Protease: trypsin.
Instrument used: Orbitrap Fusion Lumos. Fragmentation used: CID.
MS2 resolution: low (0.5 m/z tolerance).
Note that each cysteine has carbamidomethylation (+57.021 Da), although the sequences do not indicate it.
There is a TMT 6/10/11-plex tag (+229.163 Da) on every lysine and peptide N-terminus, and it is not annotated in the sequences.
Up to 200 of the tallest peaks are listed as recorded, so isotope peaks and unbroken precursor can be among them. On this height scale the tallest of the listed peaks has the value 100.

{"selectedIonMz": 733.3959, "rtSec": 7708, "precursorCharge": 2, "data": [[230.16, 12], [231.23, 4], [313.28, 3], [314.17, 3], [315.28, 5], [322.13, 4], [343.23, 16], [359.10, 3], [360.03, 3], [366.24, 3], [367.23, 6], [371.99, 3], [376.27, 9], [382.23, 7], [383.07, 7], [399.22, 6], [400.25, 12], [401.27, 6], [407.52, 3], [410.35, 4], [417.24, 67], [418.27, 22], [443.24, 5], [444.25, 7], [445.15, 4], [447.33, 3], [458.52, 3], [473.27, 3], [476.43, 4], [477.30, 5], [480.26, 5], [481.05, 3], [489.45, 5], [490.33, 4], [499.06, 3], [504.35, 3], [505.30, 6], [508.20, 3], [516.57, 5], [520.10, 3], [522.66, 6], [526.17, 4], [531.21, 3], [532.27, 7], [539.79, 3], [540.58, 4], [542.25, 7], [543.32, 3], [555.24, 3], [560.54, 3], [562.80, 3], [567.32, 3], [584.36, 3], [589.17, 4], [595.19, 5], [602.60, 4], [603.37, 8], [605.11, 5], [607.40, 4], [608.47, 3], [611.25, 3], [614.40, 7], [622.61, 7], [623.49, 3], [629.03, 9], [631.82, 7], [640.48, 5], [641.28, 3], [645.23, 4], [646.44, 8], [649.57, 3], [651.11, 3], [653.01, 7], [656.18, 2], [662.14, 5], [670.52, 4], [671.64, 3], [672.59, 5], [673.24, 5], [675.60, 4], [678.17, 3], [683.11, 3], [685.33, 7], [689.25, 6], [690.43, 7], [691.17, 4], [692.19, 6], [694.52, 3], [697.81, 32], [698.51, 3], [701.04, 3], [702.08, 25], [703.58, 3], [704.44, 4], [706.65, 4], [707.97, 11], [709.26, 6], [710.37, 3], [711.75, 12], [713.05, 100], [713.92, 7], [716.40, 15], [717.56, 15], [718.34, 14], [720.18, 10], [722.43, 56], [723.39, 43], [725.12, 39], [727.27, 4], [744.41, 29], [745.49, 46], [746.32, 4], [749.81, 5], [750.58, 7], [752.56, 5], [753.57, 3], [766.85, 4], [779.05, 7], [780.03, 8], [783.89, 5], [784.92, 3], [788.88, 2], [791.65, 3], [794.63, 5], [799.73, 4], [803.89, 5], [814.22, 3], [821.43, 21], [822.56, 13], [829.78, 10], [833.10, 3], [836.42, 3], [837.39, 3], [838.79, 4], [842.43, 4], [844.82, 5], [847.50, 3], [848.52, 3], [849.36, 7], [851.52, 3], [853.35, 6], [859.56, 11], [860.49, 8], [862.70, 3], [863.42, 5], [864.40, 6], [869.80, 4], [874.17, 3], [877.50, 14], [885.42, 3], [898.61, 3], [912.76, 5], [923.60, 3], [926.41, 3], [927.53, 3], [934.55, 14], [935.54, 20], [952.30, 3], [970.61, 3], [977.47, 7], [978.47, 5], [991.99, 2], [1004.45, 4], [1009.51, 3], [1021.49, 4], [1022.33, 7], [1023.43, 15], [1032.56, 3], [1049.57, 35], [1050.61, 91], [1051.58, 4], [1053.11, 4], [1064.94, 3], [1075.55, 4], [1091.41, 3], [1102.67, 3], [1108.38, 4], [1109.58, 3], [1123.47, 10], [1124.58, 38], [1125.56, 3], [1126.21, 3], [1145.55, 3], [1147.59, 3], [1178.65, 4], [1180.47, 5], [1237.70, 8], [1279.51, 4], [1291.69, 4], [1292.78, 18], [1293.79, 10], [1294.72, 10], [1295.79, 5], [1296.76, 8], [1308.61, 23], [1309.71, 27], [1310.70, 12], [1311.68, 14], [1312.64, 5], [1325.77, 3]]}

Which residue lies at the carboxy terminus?
R (arginine).

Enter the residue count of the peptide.
Peptide length = 10 residues.

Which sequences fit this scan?
LTYDVLDQNR
P(correct): 99%
Not ruled out: none

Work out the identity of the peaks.
315.28	a1
343.23	b1
400.25	y3-NH3
417.24	y3
418.27	y3 M+1
444.25	b2
532.27	y4
607.40	b3
722.43	b4
744.41	y6
821.43	b5
822.56	b5 M+1
859.56	y7
860.49	y7 M+1
934.55	b6
1004.45	y8-H2O
1049.57	b7
1123.47	y9
1291.69	b9

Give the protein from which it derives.
Glutathione S-transferase Mu 5 (Gstm5, P48774), residues 162 to 171.